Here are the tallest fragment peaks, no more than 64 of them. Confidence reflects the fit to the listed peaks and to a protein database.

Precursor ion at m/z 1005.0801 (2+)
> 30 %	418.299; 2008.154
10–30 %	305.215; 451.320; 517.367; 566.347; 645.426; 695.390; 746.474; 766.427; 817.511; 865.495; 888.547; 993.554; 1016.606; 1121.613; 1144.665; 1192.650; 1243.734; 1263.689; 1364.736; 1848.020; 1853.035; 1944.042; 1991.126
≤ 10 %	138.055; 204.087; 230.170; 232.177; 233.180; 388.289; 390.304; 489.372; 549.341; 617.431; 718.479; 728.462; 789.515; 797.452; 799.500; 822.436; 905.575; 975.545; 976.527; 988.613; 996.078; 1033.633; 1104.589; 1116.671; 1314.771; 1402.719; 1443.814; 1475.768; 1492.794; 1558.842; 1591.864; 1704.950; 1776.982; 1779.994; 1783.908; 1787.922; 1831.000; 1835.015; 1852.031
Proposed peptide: [+304.2071]-LVQTAAQQVAEDK[+304.2071]
Match confidence: 0.99
Molecular formula: C75[13C]14H151N19[15N]4O28
Matched peaks: 451.320 = y1, 566.347 = y2, 695.390 = y3, 766.427 = y4, 865.495 = y5, 993.554 = y6, 1121.613 = y7, 1192.650 = y8, 1263.689 = y9, 1364.736 = y10, 1492.794 = y11, 1591.864 = y12, 418.299 = b1, 517.367 = b2, 645.426 = b3, 746.474 = b4, 817.511 = b5, 888.547 = b6, 1016.606 = b7, 1144.665 = b8, 1243.734 = b9, 1314.771 = b10, 1443.814 = b11, 1558.842 = b12, 975.545 = y6-18, 976.527 = y6-17, 1104.589 = y7-17, 1475.768 = y11-17, 728.462 = b4-18, 799.500 = b5-18, 390.304 = a1, 489.372 = a2, 617.431 = a3, 718.479 = a4, 789.515 = a5, 988.613 = a7, 1116.671 = a8, 996.078 = p-18^2, 305.215 = whole tag

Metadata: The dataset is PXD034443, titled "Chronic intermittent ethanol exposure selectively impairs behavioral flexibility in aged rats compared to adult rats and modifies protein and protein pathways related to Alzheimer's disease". The sample was obtained from Rattus norvegicus. The sample: material: hippocampus; time: young adult (8 weeks old at start); tmt mix: ethanol gavage and water gavage rats; fraction: 3. Cleavage enzyme: trypsin. Source instrument: Q Exactive HF.